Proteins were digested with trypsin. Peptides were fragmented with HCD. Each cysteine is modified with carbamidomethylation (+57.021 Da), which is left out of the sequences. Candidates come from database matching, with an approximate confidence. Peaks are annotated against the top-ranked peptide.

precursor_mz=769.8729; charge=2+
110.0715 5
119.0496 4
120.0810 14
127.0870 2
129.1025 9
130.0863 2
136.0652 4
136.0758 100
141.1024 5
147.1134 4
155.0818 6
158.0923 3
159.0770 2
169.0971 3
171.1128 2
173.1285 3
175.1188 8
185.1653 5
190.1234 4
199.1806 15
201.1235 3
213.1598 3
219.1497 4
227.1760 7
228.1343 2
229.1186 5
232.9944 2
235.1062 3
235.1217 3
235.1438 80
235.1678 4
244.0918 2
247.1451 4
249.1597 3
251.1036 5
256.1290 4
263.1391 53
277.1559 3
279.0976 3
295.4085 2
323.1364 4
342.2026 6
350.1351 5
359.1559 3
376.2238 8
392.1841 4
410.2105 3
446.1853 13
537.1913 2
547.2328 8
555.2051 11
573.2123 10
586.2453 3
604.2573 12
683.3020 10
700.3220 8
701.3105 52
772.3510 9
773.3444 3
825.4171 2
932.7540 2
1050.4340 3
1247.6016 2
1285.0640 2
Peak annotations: y1 +K = 147.1134; y3 +N(-nh3)D = 359.1559; y4 +S = 446.1853; y5 +T = 547.2328; y6 +G = 604.2573; y7 +P = 701.3105; y8 +A = 772.3510; y10 +DY = 1050.4340; b2 +YV = 263.1391; b3 +L = 376.2238; y1-H2O = 129.1025; y1-NH3 = 130.0863; y6-H2O = 586.2453; y7-H2O = 683.3020; a2 = 235.1438; PG-CO internal = 127.0870; AP-CO internal = 141.1024; PG internal = 155.0818; GT internal = 159.0770; AP internal = 169.0971; VL-CO internal = 185.1653; LL-CO internal = 199.1806; LD-CO internal = 201.1235; VL internal = 213.1598; LL internal = 227.1760; LD internal = 229.1186; YA internal = 235.1062; DY-CO internal = 251.1036; PGT internal = 256.1290; DY internal = 279.0976; LLD internal = 342.2026; DYA internal = 350.1351; LDY internal = 392.1841; PGTSN(-nh3)D internal = 555.2051; Y immonium = 136.0758
Candidates, best first: {"YVLLDYAPGTSN(-nh3)DK": "likely"}
Precursor neutral mass: 1537.731 Da